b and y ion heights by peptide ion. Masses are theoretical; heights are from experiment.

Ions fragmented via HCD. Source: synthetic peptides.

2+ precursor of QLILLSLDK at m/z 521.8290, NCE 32
```text
mz: 147.113, int: 64 y1
mz: 242.150, int: 33 b2
mz: 262.140, int: 45 y2
mz: 355.234, int: 21 b3
mz: 375.224, int: 23 y3
mz: 462.256, int: 70 y4
mz: 575.340, int: 100 y5
mz: 688.424, int: 93 y6
mz: 801.508, int: 79 y7
```

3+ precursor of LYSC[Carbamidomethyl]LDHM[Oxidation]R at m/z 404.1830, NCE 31
```text
mz: 175.119, int: 100 y1
mz: 230.110, int: 14 y3(2+)
mz: 277.155, int: 19 b2
mz: 322.154, int: 27 y2
mz: 344.166, int: 19 y5(2+)
mz: 424.181, int: 66 y6(2+)
mz: 459.213, int: 80 y3
mz: 467.697, int: 88 y7(2+)
mz: 549.229, int: 13 y8(2+)
mz: 574.240, int: 89 y4
mz: 687.324, int: 67 y5
mz: 847.355, int: 26 y6
mz: 934.387, int: 26 y7
```

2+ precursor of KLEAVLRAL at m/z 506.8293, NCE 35
```text
mz: 132.102, int: 2 y1
mz: 203.139, int: 1 y2
mz: 242.186, int: 10 b2
mz: 286.200, int: 1 y5(2+)
mz: 359.240, int: 6 y3
mz: 371.229, int: 5 b3
mz: 386.240, int: 1 y7(2+)
mz: 405.763, int: 3 b7(2+)
mz: 441.282, int: 2 b8(2+)
mz: 442.266, int: 3 b4
mz: 472.324, int: 13 y4
mz: 541.334, int: 3 b5
mz: 571.393, int: 15 y5
mz: 642.430, int: 42 y6
mz: 654.419, int: 1 b6
mz: 771.472, int: 100 y7
mz: 810.520, int: 1 b7
mz: 884.556, int: 62 y8
```

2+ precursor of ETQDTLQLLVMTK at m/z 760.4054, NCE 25
```text
mz: 147.113, int: 31 y1
mz: 231.098, int: 17 b2
mz: 248.160, int: 45 y2
mz: 359.156, int: 7 b3
mz: 379.201, int: 100 y3
mz: 474.183, int: 9 b4
mz: 478.269, int: 79 y4
mz: 575.231, int: 8 b5
mz: 591.353, int: 51 y5
mz: 645.360, int: 38 y11(2+)
mz: 704.438, int: 52 y6
mz: 832.496, int: 89 y7
mz: 929.457, int: 13 b8
mz: 945.580, int: 82 y8
mz: 1042.542, int: 11 b9
mz: 1046.628, int: 51 y9
mz: 1141.610, int: 7 b10
mz: 1161.655, int: 86 y10
mz: 1289.713, int: 23 y11
```